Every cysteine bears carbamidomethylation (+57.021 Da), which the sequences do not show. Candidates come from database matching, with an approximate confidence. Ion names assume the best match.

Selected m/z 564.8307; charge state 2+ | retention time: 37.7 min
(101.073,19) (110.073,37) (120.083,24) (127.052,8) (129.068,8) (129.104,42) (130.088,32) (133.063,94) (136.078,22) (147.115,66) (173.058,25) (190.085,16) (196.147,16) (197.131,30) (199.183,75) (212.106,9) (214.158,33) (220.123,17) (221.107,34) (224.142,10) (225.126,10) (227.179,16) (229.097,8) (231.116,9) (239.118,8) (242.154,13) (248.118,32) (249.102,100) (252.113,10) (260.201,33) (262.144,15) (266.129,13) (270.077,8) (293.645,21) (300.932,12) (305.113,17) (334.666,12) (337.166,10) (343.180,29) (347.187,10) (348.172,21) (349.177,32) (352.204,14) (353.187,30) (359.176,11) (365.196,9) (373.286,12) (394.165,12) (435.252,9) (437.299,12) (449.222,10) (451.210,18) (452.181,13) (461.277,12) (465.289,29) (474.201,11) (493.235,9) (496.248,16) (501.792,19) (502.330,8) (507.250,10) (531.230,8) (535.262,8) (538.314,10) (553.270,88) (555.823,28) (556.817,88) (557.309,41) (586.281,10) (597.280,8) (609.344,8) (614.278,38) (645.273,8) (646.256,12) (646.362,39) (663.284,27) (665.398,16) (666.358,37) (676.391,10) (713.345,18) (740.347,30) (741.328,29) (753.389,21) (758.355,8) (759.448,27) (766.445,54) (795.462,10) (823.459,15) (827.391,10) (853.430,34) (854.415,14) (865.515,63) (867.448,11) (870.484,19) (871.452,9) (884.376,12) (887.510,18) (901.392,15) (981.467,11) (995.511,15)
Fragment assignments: 147.12: y1; 260.20: y2; 461.28: y4; 646.36: y6; 759.45: y7; 887.51: y8; 242.15: b2; 129.10: y1-H2O; 130.09: y1-NH3; 870.48: y8-NH3; 435.25: y8-H2O 2+; 224.14: b2-H2O; 225.13: b2-NH3; 352.20: b3-H2O; 353.19: b3-NH3; 465.29: b4-H2O; 101.07: a1; 214.16: a2; 555.82: p-H2O 2+
Rank 1: QIQLGQSNLK
Match confidence: 0.99
Mods: none; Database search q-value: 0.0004; Measured neutral mass: 1127.647 Da; Order taken from the database: Q1-I2, G5-Q6, S7-N8
Looks chimeric with: AQHNYVNNSLGFSDK, 3+, precursor 565.28. Ions: 262.14: y2; 337.17: b3; 349.18: y3; 451.21: b4; 496.25: y4; 553.27: y5; 614.28: b5; 666.36: y6; 713.35: b6; 753.39: y7; 827.39: b7

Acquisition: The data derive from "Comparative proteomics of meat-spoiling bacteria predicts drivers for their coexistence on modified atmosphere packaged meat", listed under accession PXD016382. Sample details: material: bacterial cells; medium: meat simulation medium; time: exponential growth phase. Protease for the digest: trypsin. The instrument was Q Exactive HF-X, and the fragmentation method was HCD.